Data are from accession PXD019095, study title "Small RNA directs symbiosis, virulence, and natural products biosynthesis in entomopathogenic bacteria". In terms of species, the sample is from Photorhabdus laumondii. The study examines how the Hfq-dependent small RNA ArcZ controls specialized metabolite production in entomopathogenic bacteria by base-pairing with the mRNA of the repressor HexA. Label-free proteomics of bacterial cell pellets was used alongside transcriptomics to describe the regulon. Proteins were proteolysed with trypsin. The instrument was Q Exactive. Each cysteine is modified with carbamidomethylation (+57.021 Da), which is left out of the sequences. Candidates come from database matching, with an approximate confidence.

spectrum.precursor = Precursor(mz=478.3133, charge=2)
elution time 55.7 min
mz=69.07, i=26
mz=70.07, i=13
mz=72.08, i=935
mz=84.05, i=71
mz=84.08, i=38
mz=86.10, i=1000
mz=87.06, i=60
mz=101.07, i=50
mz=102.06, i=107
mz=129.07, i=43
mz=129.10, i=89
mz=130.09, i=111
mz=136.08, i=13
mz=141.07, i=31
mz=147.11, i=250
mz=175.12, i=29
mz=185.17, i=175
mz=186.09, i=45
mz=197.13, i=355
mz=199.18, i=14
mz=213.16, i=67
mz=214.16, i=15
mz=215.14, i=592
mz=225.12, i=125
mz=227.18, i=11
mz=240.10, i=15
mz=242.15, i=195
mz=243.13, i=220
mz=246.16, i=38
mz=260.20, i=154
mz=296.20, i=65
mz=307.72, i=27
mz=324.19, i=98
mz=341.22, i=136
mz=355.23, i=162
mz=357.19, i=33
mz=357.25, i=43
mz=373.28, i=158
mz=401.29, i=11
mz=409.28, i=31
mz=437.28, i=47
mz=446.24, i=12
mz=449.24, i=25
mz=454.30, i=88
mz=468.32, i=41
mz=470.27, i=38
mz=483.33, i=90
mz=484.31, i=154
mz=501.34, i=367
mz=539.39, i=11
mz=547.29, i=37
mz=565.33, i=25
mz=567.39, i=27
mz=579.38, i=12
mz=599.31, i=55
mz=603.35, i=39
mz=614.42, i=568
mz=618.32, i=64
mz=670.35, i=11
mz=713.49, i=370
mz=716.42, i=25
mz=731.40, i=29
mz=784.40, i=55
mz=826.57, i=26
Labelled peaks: 147.11 y1 +K, 260.20 y2 +L, 373.28 y3 +L, 501.34 y4 +Q, 614.42 y5 +I, 307.72 y5^2, 713.49 y6 +V, 357.25 y6^2, 826.57 y7 +L, 243.13 b2 +EL, 129.10 y1-H2O, 130.09 y1-NH3, 483.33 y4-H2O, 484.31 y4-NH3, 225.12 b2-H2O, 324.19 b3-H2O, 437.28 b4-H2O, 565.33 b5-H2O, 102.06 a1, 215.14 a2, 185.17 internal-LV-CO, 199.18 internal-LL-CO, 213.16 internal-LV, 214.16 internal-IQ-CO, 227.18 internal-LL, 242.15 internal-IQ, 341.22 internal-VIQ, 355.23 internal-IQL, 454.30 internal-LVIQ, 468.32 internal-IQLL, 72.08 V immonium, 84.05 E-H2O immonium, 84.08 K-NH3 immonium, 86.10 L/I immonium, 101.07 Q immonium
Peptide call: ELVIQLLK 99%
Monoisotopic mass: 954.6114 Da; Explained intensity: 84%; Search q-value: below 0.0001; From protein: Gamma-glutamyl phosphate reductase (proA, Q7N7B1); Protein positions: 182-189; Protein's organism: Photorhabdus laumondii; Neutral mass: 954.612 Da; Order not shown by the fragments: none